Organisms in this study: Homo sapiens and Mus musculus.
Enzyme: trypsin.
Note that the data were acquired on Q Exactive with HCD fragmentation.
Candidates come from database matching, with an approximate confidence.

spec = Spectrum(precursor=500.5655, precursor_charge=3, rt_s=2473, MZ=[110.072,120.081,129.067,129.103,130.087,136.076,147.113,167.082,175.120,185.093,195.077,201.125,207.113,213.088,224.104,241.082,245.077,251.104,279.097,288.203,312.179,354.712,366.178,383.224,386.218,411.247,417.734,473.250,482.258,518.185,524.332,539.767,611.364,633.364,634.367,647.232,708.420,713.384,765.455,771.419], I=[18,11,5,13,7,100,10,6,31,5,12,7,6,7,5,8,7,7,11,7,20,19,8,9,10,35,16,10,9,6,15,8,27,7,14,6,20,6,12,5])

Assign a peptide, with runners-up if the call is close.
[Gln->pyro-Glu]-QEYDESGPSIVHR
ID confidence: very high, 99%
Next best: none found

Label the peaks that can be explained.
110.072: immonium H | 136.076: immonium Y | 167.082: internal-PS-18 | 175.120: y1 | 185.093: internal-PS | 201.125: internal-SI | 213.088: a2 | 241.082: b2 | 245.077: internal-DE | 251.104: internal-YD-28 | 279.097: internal-YD | 312.179: y2 | 354.712: y6^2 | 383.224: y7^2 | 411.247: y3 | 417.734: y8-18^2 | 482.258: y9-18^2 | 524.332: y4 | 539.767: y10-18^2 | 611.364: y5 | 708.420: y6